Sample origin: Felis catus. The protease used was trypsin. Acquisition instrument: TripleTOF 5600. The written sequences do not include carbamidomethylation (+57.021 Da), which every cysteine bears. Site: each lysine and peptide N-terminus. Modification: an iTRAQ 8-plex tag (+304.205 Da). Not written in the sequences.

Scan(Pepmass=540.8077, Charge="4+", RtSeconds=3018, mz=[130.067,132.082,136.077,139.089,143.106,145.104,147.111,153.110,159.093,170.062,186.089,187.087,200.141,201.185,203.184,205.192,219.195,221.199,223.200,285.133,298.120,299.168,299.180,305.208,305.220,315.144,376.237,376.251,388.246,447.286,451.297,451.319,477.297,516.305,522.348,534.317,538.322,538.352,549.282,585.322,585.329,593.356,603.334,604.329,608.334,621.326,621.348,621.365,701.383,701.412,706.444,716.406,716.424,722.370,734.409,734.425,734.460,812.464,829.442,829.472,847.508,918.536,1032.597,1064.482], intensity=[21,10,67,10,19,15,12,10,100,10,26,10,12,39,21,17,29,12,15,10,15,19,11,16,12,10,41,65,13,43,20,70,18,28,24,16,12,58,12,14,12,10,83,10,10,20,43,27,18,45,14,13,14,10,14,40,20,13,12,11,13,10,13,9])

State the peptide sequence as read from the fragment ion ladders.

Precursor neutral mass is 2159.202 Da (m/z 540.8077, charge state 4+).

Series: y; read from: C-terminus; start: water plus a proton (19.018):
y1 451.319: +432.301 = K(+304.21)
y2 538.352: +87.033 = S
y3 701.412: +163.060 = Y
y4 829.472: +128.060 = Q
Whole peptide (MH+) minus the last y ion: 1330.74 = an unresolved gap

For the b series, read from the N-terminus and start from a proton (1.007):
b1 376.251: +375.244 = A with the terminal +304.21
b2 447.286: +71.035 = A
b3 534.317: +87.031 = S
b4 621.348: +87.031 = S
b5 734.425: +113.077 = L/I
b6 847.508: +113.083 = L/I
b8 1032.597: +185.089 = possibly A + N, or G + Q (order not shown)

Across the two ladders, b 1032.597 to the complement of y 829.472: 299.15 = possibly L/I + W (order not shown)

What the steps support is AASSLL<gap 185.089><gap 299.15>QYSK; they leave the rest open. Mass does not tell L from I, so L stands for either.

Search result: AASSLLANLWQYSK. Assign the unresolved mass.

185.089 = AN (calculated 185.080)
299.15 = LW (calculated 299.163)
Peptide mass: 2159.220 Da (calculated).

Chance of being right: 99%
Peak assignments: 136.077 [imm. Y]; 159.093 [imm. W]; 186.089 [internal AN]; 299.168 [internal LAN]; 315.144 [internal WQ]; 376.251 [b1]; 447.286 [b2]; 451.319 [y1]; 516.305 [b3-H2O]; 534.317 [b3]; 538.352 [y2]; 593.356 [a4]; 603.334 [b4-H2O]; 621.348 [b4]; 701.412 [y3]; 706.444 [a5]; 716.424 [b5-H2O]; 734.425 [b5]; 829.472 [y4]; 847.508 [b6]; 1032.597 [b8]